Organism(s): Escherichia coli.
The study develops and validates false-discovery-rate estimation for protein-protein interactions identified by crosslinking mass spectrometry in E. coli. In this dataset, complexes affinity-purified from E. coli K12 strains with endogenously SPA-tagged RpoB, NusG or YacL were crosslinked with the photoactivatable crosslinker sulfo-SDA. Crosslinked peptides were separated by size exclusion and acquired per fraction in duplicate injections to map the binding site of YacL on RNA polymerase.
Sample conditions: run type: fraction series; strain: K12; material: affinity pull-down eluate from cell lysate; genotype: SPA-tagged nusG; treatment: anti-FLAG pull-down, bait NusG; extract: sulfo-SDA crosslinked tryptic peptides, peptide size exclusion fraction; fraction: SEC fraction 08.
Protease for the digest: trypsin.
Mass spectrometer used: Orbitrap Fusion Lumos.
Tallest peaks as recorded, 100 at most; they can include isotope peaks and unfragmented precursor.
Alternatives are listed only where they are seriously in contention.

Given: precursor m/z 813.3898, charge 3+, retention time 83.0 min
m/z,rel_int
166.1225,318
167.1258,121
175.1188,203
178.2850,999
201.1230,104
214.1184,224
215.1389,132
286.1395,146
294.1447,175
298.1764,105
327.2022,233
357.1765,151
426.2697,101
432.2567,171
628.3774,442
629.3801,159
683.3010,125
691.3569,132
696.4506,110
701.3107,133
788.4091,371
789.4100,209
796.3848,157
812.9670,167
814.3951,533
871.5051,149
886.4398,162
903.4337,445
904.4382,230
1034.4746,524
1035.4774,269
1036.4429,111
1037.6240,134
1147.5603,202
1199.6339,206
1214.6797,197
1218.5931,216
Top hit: ELDGLSYEEIAAIMDC[Carbamidomethyl]PVGTVR - very likely
PTMs: carbamidomethylation on C16
Formula: C104H168N26O37S2
Monoisotopic mass: 2437.1505 Da
Protein: ECF RNA polymerase sigma-E factor (rpoE, P0AGB8)
Neutral mass: 2437.148 Da
Fragment matches: y1 175.1188, LS internal 201.1230, a2 215.1389, LDG internal 286.1395, y4 432.2567, y6 628.3774, y6 13C 629.3801, y7 788.4091, y7 13C 789.4100, y8 903.4337, y8 13C 904.4382, y9 1034.4746, y9 13C 1035.4774, b9 1036.4429, y10 1147.5603, y11 1218.5931